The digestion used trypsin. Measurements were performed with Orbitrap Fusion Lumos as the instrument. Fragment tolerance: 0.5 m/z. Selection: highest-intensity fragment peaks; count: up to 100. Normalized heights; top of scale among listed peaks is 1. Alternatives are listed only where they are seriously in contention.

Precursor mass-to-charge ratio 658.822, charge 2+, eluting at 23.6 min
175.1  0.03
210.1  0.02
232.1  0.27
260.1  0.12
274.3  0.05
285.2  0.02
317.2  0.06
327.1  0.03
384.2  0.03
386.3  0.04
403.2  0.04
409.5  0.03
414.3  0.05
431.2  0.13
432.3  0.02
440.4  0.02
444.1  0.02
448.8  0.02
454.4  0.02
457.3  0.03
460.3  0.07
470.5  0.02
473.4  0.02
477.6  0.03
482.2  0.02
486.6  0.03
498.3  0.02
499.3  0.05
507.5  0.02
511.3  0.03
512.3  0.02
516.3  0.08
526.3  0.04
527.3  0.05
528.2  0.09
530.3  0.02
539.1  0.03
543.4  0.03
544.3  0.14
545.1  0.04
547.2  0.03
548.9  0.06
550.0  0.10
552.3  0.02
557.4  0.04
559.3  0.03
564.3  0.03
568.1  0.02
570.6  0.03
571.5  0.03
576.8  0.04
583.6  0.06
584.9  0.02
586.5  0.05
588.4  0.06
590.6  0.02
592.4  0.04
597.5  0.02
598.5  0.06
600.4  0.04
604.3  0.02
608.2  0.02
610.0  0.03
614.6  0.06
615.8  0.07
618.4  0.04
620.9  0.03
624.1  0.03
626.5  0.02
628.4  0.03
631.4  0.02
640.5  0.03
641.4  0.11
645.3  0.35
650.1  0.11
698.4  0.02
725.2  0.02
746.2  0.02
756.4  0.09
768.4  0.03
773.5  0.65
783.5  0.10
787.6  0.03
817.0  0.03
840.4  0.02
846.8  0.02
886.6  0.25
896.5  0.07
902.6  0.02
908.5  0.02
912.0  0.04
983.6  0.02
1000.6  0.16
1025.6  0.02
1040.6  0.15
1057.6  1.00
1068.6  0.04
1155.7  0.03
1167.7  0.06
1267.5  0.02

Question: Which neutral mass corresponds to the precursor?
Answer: Taking the proton mass 1.00728 off the m/z and then multiplying by 2 gives 1315.629 Da.

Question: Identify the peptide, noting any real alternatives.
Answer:
#1 C[Carbamidomethyl]VGNIQGQGEVR: firm, 99%

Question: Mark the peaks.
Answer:
y10	1057.6
y7	773.5
y6	645.3
a2	232.1
y8	886.6
y9	1000.6
y10-NH3	1040.6
b5	544.3
b4	431.2
b2	260.1
precursor-H2O²⁺	650.1
y7-NH3	756.4
a5	516.3
b9-H2O	896.5
y4	460.3
b3	317.2
y5	588.4
y2	274.3
b4-NH3	414.3
b5-NH3	527.3
y3-NH3	386.3
b5 M+1	545.1
b5-H2O	526.3
y1	175.1
y9-NH3	983.6
b8-NH3	840.4
b10-H2O	1025.6
b4 M+1	432.3

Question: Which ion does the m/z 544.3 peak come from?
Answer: The ion b5 accounts for m/z 544.3: the first 5 residues (CVGNI), charge 1+.

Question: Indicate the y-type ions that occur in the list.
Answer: y1, y2, y4, y5, y6, y7, y8, y9 and y10.